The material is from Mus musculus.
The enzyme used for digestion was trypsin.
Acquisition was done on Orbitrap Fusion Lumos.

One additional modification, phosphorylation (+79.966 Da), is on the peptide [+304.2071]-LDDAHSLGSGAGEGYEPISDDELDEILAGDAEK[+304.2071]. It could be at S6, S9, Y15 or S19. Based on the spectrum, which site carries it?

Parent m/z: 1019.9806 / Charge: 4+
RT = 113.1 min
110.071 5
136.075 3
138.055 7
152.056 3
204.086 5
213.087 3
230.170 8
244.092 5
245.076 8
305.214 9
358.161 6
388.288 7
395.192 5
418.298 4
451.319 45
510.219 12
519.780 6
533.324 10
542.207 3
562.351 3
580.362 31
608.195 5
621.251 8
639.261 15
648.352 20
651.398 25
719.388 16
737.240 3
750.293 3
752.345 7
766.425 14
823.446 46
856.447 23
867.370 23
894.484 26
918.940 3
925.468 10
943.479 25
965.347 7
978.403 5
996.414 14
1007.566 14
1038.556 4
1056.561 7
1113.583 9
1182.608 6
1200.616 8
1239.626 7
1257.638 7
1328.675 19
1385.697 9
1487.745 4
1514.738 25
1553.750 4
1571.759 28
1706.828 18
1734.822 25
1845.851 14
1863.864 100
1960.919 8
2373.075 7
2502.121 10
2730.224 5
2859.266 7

Assigned site S19: [+304.2071]-LDDAHSLGSGAGEGYEPIS[+79.9663]DDELDEILAGDAEK[+304.2071]. S19, not Y15, is consistent with b15 at 1734.822, b16 at 1863.864 and b17 at 1960.919. Take b13 at 1514.738, b14 at 1571.759 and b16 at 1863.864: this evidence fits S19 and not S9. Looking at b6 at 943.479, b14 at 1571.759 and b16 at 1863.864, the match is with S19, not with S6.

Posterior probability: 0.99
Fragment matches: 110.071 -> imm(H), 136.075 -> imm(Y), 244.092 -> int. GEG, 245.076 -> int. DE, 305.214 -> whole tag, 358.161 -> int. DEL, 418.298 -> b1, 451.319 -> y1, 519.780 -> b7-18^2+, 533.324 -> b2, 562.351 -> y2-18, 580.362 -> y2, 608.195 -> int. PIS[+79.9663]DD, 648.352 -> b3, 651.398 -> y3, 719.388 -> b4, 737.240 -> int. PIS[+79.9663]DDE, 766.425 -> y4, 823.446 -> y5, 856.447 -> b5, 894.484 -> y6, 925.468 -> b6-18, 943.479 -> b6, 1007.566 -> y7, 1038.556 -> b7-18, 1056.561 -> b7, 1113.583 -> b8, 1182.608 -> b9-18, 1200.616 -> b9, 1239.626 -> b10-18, 1257.638 -> b10, 1328.675 -> b11, 1385.697 -> b12, 1514.738 -> b13, 1553.750 -> b14-18, 1571.759 -> b14, 1706.828 -> a15, 1734.822 -> b15, 1845.851 -> b16-18, 1863.864 -> b16, 1960.919 -> b17, 2373.075 -> b21-98, 2502.121 -> b22-98, 2730.224 -> b24-98, 2859.266 -> b25-98